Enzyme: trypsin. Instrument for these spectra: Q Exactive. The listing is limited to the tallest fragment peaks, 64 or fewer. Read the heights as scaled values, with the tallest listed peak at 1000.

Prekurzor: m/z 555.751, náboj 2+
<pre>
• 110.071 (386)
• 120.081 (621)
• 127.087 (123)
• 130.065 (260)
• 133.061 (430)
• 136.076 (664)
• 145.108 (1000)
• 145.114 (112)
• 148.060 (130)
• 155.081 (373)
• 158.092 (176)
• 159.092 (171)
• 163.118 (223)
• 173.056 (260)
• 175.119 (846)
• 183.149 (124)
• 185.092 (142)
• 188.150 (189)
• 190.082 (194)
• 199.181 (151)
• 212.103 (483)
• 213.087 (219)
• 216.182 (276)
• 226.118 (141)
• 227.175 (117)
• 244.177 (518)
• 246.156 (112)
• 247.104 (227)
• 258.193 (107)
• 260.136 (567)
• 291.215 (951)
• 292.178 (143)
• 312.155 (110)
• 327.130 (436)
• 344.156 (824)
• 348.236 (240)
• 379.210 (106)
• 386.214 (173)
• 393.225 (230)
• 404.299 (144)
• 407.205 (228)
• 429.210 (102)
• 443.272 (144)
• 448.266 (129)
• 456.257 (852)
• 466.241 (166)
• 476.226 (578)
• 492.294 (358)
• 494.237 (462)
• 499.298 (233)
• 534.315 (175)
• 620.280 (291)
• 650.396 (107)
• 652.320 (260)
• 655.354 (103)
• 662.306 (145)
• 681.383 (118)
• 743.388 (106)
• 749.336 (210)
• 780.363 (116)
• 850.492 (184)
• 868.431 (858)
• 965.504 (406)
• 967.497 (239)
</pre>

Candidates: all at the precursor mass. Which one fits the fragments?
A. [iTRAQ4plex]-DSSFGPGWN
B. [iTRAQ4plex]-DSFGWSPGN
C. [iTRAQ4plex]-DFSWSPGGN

Choice C, [iTRAQ4plex]-DFSWSPGGN.

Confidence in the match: 99%
Assigned peaks: whole tag at 145.108; y(4) at 344.156; immonium F at 120.081; b(3)-H2O at 476.226; b(1) at 260.136; internal PGG at 212.103; b(3) at 494.237; y(4)-NH3 at 327.130; y(1) at 133.061; y(2)-NH3 at 173.056; b(2) at 407.205; y(3) at 247.104; b(5)-H2O at 749.336; y(2) at 190.082; immonium W at 159.092; a(3) at 466.241; b(4)-H2O at 662.306; a(2) at 379.210